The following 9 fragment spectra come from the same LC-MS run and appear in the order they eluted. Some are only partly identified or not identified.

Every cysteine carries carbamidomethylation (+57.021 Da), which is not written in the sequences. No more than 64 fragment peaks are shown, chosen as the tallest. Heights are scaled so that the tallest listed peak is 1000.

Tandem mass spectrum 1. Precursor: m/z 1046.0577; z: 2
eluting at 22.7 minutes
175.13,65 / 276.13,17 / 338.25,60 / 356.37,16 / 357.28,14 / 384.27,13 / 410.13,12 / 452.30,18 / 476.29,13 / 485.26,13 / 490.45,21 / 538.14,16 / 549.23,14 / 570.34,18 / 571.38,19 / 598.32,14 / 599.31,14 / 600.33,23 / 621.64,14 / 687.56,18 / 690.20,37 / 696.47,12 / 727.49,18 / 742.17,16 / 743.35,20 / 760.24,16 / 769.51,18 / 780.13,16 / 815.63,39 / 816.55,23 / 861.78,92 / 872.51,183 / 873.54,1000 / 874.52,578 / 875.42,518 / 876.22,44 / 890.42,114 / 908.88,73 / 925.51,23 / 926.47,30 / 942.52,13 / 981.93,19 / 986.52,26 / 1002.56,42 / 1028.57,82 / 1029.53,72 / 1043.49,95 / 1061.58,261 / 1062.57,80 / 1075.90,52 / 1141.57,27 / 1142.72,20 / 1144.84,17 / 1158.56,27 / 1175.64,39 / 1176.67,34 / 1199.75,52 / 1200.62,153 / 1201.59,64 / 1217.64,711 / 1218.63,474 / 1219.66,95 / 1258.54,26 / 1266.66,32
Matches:
#1 EIIELNGPDIYRTTTVTR (90%)
Bonds covered: 1 of 17 | Taxon: Mycolicibacterium smegmatis | Residues whose order the peaks leave open: E1-T17
Assigned peaks: 175.13 (y1+) | 338.25 (b3-H2O+)

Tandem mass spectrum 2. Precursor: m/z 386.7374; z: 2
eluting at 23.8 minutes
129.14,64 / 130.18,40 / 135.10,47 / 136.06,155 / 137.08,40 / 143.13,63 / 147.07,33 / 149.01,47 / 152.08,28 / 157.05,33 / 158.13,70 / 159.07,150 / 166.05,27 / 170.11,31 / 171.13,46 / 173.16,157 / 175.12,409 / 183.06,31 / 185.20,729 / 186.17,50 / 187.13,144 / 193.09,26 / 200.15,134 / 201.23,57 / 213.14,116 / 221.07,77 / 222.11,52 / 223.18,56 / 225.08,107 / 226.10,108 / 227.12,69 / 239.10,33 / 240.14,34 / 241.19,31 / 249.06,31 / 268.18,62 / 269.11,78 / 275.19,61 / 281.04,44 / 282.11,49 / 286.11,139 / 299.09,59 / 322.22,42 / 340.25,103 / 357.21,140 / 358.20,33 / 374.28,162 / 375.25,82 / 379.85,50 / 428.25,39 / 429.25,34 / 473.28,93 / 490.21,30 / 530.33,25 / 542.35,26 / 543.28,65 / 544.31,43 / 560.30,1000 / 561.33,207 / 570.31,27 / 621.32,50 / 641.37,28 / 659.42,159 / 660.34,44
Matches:
#1 LVSVAQR (85%)
Bonds covered: 5 of 6 | Taxon: Mycolicibacterium smegmatis | Residues whose order the peaks leave open: A5-Q6
Assigned peaks: 158.13 (y1-NH3+) | 175.12 (y1+) | 185.20 (a2+) | 213.14 (b2+) | 282.11 (b3-H2O+) | 286.11 (y2-NH3+) | 357.21 (y3-NH3+) | 358.20 (y3-NH3+ 13C) | 374.28 (y3+) | 473.28 (y4+) | 542.35 (y5-H2O+) | 543.28 (y5-NH3+) | 560.30 (y5+) | 561.33 (y5+ 13C) | 641.37 (y6-H2O+) | 659.42 (y6+) | 660.34 (y6+ 13C)

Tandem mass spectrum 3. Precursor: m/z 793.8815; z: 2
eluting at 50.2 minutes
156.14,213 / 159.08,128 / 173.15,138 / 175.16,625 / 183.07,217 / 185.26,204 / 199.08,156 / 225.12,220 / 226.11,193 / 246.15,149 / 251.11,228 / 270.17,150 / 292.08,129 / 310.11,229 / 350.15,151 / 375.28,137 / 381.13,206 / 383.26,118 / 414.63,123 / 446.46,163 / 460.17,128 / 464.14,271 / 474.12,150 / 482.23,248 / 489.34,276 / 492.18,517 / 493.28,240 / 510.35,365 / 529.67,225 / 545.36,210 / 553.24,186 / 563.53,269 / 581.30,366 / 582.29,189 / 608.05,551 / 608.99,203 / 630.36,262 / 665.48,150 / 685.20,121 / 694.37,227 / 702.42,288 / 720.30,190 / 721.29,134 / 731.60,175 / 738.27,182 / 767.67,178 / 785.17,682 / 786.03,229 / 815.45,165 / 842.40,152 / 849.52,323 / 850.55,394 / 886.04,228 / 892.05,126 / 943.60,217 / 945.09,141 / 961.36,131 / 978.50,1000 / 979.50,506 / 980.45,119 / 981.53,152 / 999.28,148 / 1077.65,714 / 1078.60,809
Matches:
#1 DGSTQVPSWTPQQR (45%)
Assigned peaks: 159.08 (immonium W) | 173.15 (b2+) | 175.16 (y1+) | 489.34 (b5+) | 510.35 (y4-H2O+) | 685.20 (b7+) | 785.17 (p-H2O++) | 815.45 (y6+) | 981.53 (y8-H2O+)

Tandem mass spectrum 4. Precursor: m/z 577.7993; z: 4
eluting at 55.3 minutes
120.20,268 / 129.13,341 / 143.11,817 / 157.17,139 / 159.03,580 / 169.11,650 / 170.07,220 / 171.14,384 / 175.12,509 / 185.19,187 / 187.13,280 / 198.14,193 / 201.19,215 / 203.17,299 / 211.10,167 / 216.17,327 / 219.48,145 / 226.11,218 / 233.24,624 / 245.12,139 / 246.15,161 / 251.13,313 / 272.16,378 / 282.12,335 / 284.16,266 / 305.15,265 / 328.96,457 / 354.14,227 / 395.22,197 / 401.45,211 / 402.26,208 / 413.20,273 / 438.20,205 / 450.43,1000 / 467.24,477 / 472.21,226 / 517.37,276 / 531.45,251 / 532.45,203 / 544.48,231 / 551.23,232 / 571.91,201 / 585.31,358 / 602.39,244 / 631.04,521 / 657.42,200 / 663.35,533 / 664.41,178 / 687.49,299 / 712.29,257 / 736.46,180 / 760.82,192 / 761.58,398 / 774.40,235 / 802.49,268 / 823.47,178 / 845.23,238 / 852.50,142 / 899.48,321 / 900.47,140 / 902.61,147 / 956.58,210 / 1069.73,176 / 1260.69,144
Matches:
#1 WIDWNLHGHQVVTHLAPER (70%)
Assigned peaks: 157.17 (y1-H2O+) | 159.03 (immonium W) | 175.12 (y1+) | 201.19 (y3++) | 272.16 (a2+) | 282.12 (b2-H2O+) | 401.45 (y3+) | 472.21 (y4+) | 585.31 (y5+) | 712.29 (b18+++) | 823.47 (y7+)

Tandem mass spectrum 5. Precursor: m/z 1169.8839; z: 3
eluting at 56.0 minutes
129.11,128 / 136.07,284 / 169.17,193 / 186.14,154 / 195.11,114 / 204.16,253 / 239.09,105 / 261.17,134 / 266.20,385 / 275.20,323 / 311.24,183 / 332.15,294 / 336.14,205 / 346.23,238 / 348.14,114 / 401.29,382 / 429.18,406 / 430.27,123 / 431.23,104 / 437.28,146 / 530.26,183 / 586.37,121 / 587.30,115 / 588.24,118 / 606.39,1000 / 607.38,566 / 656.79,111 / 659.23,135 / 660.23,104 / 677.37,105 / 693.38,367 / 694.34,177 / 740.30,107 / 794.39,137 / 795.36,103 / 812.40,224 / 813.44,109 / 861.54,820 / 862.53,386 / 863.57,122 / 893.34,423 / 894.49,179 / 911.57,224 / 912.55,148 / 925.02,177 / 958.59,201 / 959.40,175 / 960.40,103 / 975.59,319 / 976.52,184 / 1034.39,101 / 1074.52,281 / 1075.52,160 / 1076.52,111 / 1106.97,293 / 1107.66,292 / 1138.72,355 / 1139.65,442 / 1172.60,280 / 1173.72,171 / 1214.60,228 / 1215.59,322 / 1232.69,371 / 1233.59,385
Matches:
#1 VVHTSSGGSVYGTPPAYPTSEDM(+15.99)PVNPASPYAAGK (90%)
Bonds covered: 13 of 34 | Taxon: Mycolicibacterium smegmatis | Residues whose order the peaks leave open: V1-H3, S5-S9, Y11-T13, P14-M23, P24-V25, P27-A28, P30-Y31, G34-K35
Assigned peaks: 129.11 (y1-H2O+) | 136.07 (immonium Y) | 186.14 (y2-H2O+) | 204.16 (y2+) | 275.20 (y3+) | 336.14 (b3+) | 346.23 (y4+) | 437.28 (b4+) | 586.37 (y12++) | 606.39 (y6+) | 693.38 (y7+) | 694.34 (y7+ 13C) | 794.39 (b9-H2O+) | 812.40 (b9+) | 813.44 (b9+ 13C) | 861.54 (y9+) | 862.53 (y9+ 13C) | 911.57 (b10+) | 912.55 (b10+ 13C) | 975.59 (y10+) | 976.52 (y10+ 13C) | 1074.52 (b11+ or y11+) | 1138.72 (y22++) | 1214.60 (b13-H2O+) | 1232.69 (b13+)

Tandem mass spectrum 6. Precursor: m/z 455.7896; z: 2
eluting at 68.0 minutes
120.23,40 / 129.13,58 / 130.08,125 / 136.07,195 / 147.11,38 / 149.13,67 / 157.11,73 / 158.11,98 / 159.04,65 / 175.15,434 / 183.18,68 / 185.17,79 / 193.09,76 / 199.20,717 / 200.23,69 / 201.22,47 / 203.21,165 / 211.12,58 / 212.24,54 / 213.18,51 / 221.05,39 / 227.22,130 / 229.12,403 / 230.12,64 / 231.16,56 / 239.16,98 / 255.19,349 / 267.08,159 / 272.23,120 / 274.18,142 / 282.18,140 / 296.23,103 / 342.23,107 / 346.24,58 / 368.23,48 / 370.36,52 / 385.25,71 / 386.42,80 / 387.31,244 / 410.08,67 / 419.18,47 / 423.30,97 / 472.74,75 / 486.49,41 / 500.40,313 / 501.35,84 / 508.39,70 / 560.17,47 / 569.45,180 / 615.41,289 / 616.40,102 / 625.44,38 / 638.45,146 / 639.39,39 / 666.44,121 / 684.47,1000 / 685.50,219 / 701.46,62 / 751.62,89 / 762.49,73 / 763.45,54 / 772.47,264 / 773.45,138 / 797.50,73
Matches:
#1 IVVLVDPR (80%)
Assigned peaks: 157.11 (y1-H2O+) | 158.11 (y1-NH3+) | 175.15 (y1+) | 185.17 (a2+) | 255.19 (y2-NH3+) | 272.23 (y2+) | 387.31 (y3+) | 797.50 (y7+)

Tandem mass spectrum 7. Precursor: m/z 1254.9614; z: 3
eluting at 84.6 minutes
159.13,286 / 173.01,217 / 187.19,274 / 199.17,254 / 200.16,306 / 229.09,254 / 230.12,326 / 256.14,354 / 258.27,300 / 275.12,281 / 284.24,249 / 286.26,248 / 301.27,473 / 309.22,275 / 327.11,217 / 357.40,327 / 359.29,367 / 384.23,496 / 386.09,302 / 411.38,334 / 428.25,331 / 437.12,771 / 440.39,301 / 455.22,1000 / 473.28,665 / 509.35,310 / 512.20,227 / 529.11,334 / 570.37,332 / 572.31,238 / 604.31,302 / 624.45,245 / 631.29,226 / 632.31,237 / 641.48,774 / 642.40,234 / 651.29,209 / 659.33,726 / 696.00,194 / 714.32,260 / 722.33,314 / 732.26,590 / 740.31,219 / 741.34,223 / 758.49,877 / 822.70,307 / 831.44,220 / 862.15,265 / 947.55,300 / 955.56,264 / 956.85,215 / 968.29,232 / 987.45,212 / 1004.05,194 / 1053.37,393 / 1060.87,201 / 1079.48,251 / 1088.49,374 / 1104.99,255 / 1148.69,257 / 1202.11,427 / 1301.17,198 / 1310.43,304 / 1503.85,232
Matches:
#1 AGATTAWVPSPTAATLHAMHYHQVDVFAVQSELAGK (90%)
Bonds covered: 11 of 35 | Taxon: Mycolicibacterium smegmatis | Residues whose order the peaks leave open: A1-A3, T5-A6, V8-H20, Y21-V24, V26-A28, S31-L33, A34-K36
Assigned peaks: 159.13 (immonium W) | 187.19 (y2-NH3+) | 200.16 (b3+) | 275.12 (y3+) | 301.27 (b4+) | 384.23 (b5-H2O+) | 455.22 (b6-H2O+) | 473.28 (b6+) | 604.31 (y6+) | 632.31 (y12++) | 659.33 (b7+) | 732.26 (y7+) | 758.49 (b8+ or b22+++) | 831.44 (y8+) | 987.45 (b20++) | 1148.69 (y11+)

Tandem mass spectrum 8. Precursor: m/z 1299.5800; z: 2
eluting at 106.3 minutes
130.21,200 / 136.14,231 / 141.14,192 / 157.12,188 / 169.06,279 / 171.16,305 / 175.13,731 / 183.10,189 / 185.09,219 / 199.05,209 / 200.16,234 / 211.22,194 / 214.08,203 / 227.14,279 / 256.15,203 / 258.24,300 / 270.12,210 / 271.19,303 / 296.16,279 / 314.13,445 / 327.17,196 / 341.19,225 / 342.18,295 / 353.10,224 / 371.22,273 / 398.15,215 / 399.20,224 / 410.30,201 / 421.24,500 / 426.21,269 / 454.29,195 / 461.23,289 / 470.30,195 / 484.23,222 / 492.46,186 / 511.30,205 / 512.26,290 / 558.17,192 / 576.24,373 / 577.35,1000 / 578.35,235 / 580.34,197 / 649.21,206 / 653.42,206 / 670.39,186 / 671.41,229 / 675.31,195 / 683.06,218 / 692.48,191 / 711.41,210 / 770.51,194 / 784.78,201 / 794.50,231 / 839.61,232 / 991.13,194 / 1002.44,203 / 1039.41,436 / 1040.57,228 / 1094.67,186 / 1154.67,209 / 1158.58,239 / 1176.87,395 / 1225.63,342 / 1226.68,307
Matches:
#1 LGLPTDMDYM(+15.99)GYADAEFDGVFVR (65%)
#2 LGLPTDM(+15.99)DYMGYADAEFDGVFVR (20%)
Taxon: Mycolicibacterium smegmatis
Assigned peaks (best match): 136.14 (immonium Y) | 157.12 (y1-H2O+) | 171.16 (b2+) | 175.13 (y1+) | 256.15 (y2-H2O+ or a3+) | 421.24 (y3+) | 454.29 (a5+) | 577.35 (y5+) | 578.35 (y5+ 13C) | 675.31 (y6-NH3+) | 692.48 (y6+) | 1039.41 (y9+) | 1040.57 (y9+ 13C) | 1154.67 (y10+) | 1225.63 (y11+) | 1226.68 (y11+ 13C)

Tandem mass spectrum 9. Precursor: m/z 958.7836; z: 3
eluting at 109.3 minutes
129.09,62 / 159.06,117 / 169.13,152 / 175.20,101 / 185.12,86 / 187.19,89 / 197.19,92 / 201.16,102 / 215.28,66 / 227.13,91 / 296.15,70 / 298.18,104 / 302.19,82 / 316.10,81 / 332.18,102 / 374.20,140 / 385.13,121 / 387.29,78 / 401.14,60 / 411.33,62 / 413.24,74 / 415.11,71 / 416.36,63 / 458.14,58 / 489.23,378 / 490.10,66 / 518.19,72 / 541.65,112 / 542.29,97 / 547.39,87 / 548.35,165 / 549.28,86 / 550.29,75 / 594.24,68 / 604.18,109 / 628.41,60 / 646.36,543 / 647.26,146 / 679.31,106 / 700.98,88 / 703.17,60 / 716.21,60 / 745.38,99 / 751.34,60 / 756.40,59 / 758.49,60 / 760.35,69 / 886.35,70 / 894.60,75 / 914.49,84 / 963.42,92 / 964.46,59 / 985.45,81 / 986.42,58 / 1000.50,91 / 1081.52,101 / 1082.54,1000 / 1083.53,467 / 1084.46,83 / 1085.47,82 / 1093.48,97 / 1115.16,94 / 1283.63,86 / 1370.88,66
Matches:
#1 DAESYLGEDITDAVITVPAYFNDAQR selected as M+1 (85%)
Bonds covered: 9 of 25 | Residues whose order the peaks leave open: D1-A2, S4-L6, G7-I10, T11-V17, P18-F21, A24-Q25
Assigned peaks: 159.06 (a2+) | 169.13 (b2-H2O+) | 175.20 (y1+) | 187.19 (b2+) | 298.18 (b3-H2O+) | 302.19 (y5++) | 316.10 (b3+) | 374.20 (y3+) | 385.13 (b4-H2O+) | 489.23 (y4+) | 490.10 (y4+ 13C) | 547.39 (b10++) | 679.31 (b6+) | 963.42 (b9-NH3+) | 964.46 (b9-NH3+ 13C) | 1081.52 (y9+) | 1093.48 (b10+) | 1370.88 (y25-H2O++)

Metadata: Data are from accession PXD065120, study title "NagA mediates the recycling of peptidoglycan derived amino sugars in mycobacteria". The biological source of the sample is Mycolicibacterium smegmatis. Experimental condition: material: whole cells; medium: Middlebrook 7H9; time: mid-exponential phase (OD600 0.8); genotype: wild type. The proteins had been digested by trypsin. Acquisition instrument: Orbitrap Fusion. Fragment masses are of low resolution, good to about 0.5 m/z.